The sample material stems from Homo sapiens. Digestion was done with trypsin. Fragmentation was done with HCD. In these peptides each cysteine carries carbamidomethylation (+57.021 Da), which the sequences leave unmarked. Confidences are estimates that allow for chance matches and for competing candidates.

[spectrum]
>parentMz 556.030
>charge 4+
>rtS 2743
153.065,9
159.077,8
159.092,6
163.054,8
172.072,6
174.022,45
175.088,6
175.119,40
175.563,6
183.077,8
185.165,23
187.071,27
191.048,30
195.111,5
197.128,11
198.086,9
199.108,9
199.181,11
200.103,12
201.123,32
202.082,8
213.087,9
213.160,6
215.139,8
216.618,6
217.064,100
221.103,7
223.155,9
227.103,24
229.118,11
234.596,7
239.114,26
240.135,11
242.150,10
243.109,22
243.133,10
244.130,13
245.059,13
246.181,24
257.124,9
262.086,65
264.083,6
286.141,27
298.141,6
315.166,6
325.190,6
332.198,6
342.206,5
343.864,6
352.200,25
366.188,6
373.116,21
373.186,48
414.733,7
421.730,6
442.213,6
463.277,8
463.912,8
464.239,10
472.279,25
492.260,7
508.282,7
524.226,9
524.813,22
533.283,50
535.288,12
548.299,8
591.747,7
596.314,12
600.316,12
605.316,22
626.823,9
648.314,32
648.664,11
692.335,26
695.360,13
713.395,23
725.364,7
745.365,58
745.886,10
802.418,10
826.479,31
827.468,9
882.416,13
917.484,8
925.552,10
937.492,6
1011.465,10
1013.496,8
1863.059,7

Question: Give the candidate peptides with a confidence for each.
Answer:
1. (+43.01)-M(+15.99)AQEVLTHLKEHPDAWTR | highly likely

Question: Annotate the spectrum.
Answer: 175.119 is y1 | 533.283 is y4 | 648.314 is y5 | 745.365 is y6 | 373.186 is y6²⁺ | 882.416 is y7 | 1011.465 is y8 | 626.823 is y10²⁺ | 695.360 is y11²⁺ | 463.912 is y11³⁺ | 745.886 is y12²⁺ | 802.418 is y13²⁺ | 535.288 is y13³⁺ | 191.048 is b1 | 262.086 is b2 | 198.086 is b2-CH4SO | 373.116 is b3-NH3 | 163.054 is a1 | 342.206 is EVL internal | 352.200 is LTH internal | 492.260 is KEHP internal | 159.092 is imm. W

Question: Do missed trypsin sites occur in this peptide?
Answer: 1 skipped, after K10.

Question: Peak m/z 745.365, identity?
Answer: At m/z 745.365 the ion is y6, which denotes the last 6 residues (PDAWTR), charge 1+.

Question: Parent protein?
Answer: Exportin-1 (XPO1, O14980), residues 45 to 62.